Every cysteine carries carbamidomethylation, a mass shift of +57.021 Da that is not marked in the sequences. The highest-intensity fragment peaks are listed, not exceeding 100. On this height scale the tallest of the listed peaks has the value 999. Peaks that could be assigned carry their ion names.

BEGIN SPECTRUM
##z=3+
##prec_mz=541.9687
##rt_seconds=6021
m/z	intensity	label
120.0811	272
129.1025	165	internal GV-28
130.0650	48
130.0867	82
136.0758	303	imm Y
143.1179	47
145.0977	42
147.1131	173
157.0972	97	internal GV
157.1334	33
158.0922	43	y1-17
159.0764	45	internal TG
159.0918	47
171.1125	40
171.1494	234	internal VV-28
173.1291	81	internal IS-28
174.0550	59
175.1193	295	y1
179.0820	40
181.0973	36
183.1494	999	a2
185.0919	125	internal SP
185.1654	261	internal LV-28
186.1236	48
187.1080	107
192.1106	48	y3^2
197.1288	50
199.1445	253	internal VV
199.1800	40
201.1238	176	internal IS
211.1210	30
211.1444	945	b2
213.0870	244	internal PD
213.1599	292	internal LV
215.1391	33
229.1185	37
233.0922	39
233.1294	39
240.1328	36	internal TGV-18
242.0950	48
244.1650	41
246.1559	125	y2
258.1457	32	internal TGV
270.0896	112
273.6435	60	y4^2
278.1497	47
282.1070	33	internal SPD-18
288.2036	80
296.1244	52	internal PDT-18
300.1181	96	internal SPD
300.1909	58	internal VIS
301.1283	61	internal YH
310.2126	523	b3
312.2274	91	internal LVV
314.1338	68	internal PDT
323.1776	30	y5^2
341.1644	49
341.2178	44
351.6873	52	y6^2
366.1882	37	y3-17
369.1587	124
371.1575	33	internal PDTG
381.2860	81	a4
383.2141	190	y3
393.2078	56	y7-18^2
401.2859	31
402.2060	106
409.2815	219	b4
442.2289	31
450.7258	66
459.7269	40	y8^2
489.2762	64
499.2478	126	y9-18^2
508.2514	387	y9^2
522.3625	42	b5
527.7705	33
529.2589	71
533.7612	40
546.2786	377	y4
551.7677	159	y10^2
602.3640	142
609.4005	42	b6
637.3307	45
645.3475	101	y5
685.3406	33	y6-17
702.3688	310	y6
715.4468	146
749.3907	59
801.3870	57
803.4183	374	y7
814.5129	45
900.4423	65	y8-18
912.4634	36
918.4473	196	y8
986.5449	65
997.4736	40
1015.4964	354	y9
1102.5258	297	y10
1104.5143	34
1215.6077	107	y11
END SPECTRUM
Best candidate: PLVVISPDTGVYHAR (high, 99%)
Elemental formula: C74H118N20O21
Precursor error: +3.8 ppm
Explained intensity: 76%
Bond coverage: 13 of 14
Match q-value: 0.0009
Stretches of unproven order: P1-L2

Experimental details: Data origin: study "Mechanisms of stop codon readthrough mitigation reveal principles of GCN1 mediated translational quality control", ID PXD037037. Species listed for the study: Caenorhabditis elegans and Homo sapiens. Digestion was done with trypsin. Measured on Q Exactive HF (HCD).